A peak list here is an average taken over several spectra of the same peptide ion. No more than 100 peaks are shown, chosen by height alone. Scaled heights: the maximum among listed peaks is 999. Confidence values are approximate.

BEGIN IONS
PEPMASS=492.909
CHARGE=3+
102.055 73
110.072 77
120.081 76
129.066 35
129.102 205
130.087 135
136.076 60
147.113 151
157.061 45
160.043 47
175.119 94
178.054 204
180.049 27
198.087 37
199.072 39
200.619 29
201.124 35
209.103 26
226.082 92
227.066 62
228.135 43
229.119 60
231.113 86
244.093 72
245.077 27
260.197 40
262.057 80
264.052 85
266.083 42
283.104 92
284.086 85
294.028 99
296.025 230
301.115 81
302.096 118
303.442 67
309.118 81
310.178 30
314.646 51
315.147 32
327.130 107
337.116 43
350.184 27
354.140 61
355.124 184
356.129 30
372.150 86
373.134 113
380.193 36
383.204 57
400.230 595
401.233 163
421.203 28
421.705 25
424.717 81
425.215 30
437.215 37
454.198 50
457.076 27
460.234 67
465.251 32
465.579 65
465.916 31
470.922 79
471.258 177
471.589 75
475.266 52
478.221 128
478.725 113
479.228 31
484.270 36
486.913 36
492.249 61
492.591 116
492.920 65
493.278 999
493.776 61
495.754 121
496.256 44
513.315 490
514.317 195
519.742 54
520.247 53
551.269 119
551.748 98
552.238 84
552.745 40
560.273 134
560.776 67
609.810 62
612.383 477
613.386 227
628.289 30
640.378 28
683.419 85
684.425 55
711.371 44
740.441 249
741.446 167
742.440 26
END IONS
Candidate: Q[Gln->pyro-Glu]FVEAAHESGKYK
Confidence: 99%
Alternative assignments: none close
Modifications: cyclisation to pyroglutamate on Q1; Calculated mass: 1475.7045 Da; Protein's organism: Escherichia coli; Order taken from the database: Q1-F2, E8-K11
Ion assignments:
129.102  y1-H2O
147.113  y1
130.087  y1-NH3
560.273  y10²⁺
495.754  y9²⁺
551.269  y10-H2O²⁺
231.113  a2
424.717  y7²⁺
110.072  imm(H)
120.081  imm(F)
102.055  imm(E)
560.776  y10²⁺ M+1
460.234  y8²⁺
609.810  y11²⁺
136.076  imm(Y)
496.256  y9²⁺ M+1
711.371  y6
425.215  y7²⁺ M+1
310.178  y2

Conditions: Sampled organism(s): Escherichia coli. Acquired with HCD fragmentation.